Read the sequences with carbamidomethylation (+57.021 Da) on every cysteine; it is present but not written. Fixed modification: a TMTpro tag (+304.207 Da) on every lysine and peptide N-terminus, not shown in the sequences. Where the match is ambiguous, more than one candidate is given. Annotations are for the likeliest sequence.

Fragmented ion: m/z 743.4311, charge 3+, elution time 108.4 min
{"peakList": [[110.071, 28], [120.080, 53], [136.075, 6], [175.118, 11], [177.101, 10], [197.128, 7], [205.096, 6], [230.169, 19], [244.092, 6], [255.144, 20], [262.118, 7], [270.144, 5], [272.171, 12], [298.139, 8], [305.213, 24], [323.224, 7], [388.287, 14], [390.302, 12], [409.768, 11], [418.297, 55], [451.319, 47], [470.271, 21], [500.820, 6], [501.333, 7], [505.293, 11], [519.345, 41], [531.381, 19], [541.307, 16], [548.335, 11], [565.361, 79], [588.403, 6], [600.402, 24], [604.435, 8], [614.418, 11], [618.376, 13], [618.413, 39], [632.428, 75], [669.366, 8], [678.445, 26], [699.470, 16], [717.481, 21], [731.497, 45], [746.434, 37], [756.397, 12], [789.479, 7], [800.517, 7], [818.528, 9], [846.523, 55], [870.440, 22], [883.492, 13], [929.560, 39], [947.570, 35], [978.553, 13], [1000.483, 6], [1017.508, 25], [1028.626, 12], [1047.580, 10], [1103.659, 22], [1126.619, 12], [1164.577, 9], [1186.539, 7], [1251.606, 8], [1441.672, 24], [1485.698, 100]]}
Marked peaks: 120.080 = Imm-F | 177.101 = int(GF-CO) | 205.096 = int(GF) | 244.092 = int(DQ) | 262.118 = int(GFG) | 305.213 = tag ion | 390.302 = a1 | 418.297 = b1 | 451.319 = y1 | 501.333 = b2-H2O | 519.345 = b2 | 548.335 = y2-NH3 | 565.361 = y2 | 604.435 = a3 | 614.418 = b3-H2O | 632.428 = b3 | 678.445 = y3 | 731.497 = b4 | 789.479 = y4-NH3 | 818.528 = a5 | 846.523 = b5 | 929.560 = b6-H2O | 947.570 = b6 | 978.553 = y6 | 1028.626 = b7-H2O | 1103.659 = b8
Ranked matches: {"LTIVDTVGFGDQINK": "99%"}
Modified residues: only the fixed ones; Molecular formula: C88[13C]14H168N20[15N]4O30; Calculated mass: 2227.2709 Da; Precursor error: +0.2 ppm; Matched intensity: 53%; Cleavages seen: 11 of 14; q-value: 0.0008; Protein: Septin-11 (Septin11, Q8C1B7); Taxon: Mus musculus; Observed mass: 2227.271 Da

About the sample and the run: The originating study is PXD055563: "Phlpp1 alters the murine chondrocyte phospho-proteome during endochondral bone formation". The sample material stems from Mus musculus. The proteins were cleaved with trypsin. These spectra were measured on Orbitrap Fusion Lumos.